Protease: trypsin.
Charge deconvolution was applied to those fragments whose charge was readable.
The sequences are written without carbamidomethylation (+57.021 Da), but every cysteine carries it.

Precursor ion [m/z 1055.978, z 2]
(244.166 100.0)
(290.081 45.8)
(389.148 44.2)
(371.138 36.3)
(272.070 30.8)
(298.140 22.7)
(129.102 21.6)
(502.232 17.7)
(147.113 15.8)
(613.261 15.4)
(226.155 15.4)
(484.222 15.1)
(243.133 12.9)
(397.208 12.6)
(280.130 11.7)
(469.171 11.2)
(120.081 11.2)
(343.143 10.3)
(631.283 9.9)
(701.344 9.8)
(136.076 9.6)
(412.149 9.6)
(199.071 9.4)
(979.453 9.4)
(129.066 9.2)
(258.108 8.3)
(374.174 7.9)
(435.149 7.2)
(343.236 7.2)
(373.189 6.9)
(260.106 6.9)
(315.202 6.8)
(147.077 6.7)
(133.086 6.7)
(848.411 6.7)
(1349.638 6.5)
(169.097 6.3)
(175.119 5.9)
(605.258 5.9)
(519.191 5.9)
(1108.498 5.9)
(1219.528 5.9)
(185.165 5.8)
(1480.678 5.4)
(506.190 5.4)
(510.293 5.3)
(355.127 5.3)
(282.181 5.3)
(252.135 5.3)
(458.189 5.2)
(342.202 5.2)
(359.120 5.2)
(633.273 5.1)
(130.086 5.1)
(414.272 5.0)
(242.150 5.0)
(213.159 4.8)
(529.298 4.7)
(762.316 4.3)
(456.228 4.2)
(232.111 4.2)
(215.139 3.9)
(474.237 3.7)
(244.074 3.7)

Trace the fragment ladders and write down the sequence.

The 2+ precursor ion, m/z 1055.978, has neutral mass 2109.941 Da.

We read the y series from the C-terminus, starting from water plus a proton (19.018):
y1 147.113: +128.095 = K
y2 244.166: +97.053 = P
y3 343.236: +99.070 = V
y4 414.272: +71.036 = A
y5 529.298: +115.026 = D
y7 701.344: +172.046 = a gap that may be D + G (this step gives no order)
y8 848.411: +147.067 = F
y9 979.453: +131.042 = M
y10 1108.498: +129.045 = E
y12 1349.638: +241.140 = a gap that may be L/I + Q (this step gives no order)
y13 1480.678: +131.040 = M
The whole peptide (MH+) lies 630.27 above the last y ion, matching an open gap

b ions, from the N-terminus, starting at a proton (1.007):
b2 290.081: +289.074 = a gap that may be C(+57.02) + E (this step gives no order)
b3 389.148: +99.067 = V
b4 502.232: +113.084 = L/I
b5 631.283: +129.051 = E
b6 762.316: +131.033 = M

Reading, N- to C-terminus: [289.074]VLEM[241.140]EMF[172.046]DAVPK (unresolved stretches are given as masses). Leu and Ile weigh the same, so both are written L.

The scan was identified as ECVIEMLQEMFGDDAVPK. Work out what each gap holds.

The gap of 289.074 is EC[Carbamidomethyl], calculated 289.073.
The gap of 241.140 is LQ, calculated 241.143.
The gap of 172.046 is GD, calculated 172.048.
Total: 2109.942 Da calculated, 2109.941 Da from the precursor.

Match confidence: very high, 99%
Fragment ions:
| m/z | ion |
|---|---|
| 120.081 | imm. F |
| 129.102 | y1-H2O |
| 130.086 | y1-NH3 |
| 147.113 | y1 |
| 185.165 | int. VI-CO |
| 213.159 | int. VI |
| 215.139 | int. IE-CO |
| 226.155 | y2-H2O |
| 232.111 | int. CV-CO |
| 242.150 | int. LQ |
| 243.133 | int. IE |
| 244.166 | y2 |
| 258.108 | int. QE |
| 260.106 | int. CV |
| 272.070 | b2-H2O |
| 290.081 | b2 |
| 342.202 | int. VIE |
| 343.236 | y3 |
| 359.120 | int. GDDA |
| 371.138 | b3-H2O |
| 373.189 | int. CVI |
| 374.174 | int. IEM |
| 389.148 | b3 |
| 414.272 | y4 |
| 435.149 | int. FGDD |
| 474.237 | a4 |
| 484.222 | b4-H2O |
| 502.232 | b4 |
| 529.298 | y5 |
| 613.261 | b5-H2O |
| 631.283 | b5 |
| 701.344 | y7 |
| 762.316 | b6 |
| 848.411 | y8 |
| 979.453 | y9 |
| 1108.498 | y10 |
| 1219.528 | y11-NH3 |
| 1349.638 | y12 |
| 1480.678 | y13 |